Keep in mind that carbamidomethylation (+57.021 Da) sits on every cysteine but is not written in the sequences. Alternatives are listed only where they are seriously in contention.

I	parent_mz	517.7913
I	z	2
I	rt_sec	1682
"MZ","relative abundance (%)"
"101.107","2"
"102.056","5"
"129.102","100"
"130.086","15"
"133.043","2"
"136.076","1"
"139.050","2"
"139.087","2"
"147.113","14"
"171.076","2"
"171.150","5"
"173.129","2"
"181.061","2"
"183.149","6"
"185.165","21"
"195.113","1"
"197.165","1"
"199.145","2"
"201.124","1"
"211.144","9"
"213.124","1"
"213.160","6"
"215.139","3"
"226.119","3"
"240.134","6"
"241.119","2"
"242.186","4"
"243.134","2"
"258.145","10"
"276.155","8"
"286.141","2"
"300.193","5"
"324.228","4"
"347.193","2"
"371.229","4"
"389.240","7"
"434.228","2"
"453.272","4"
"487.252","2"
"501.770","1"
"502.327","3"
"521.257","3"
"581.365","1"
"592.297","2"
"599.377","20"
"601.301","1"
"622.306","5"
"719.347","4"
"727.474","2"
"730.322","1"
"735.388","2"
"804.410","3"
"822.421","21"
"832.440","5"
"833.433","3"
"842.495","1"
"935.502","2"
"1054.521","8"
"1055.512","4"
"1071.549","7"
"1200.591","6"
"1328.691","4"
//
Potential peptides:
1. VISLTSSAEK 0.99
Mods: none
Molecular formula: C44H79N11O17
Monoisotopic mass: 1033.5655 Da
Explained intensity: 60%
Bonds covered: 9 of 9
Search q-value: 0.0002
Identified fragments:
- 101.11: imm K
- 102.06: imm E
- 129.10: y1-H2O
- 130.09: y1-NH3
- 147.11: y1
- 185.17: a2
- 213.16: b2
- 258.15: y2-H2O
- 276.16: y2
- 300.19: b3
- 347.19: y3
- 434.23: y4
- 521.26: y5
- 622.31: y6
- 735.39: y7
- 804.41: y8-H2O
- 822.42: y8
- 935.50: y9

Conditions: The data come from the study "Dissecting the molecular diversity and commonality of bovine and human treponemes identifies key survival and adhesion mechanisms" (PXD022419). The sample: organism: Treponema pedis; material: cell pellet. Digestion of the proteins employed trypsin. Spectra from Q Exactive.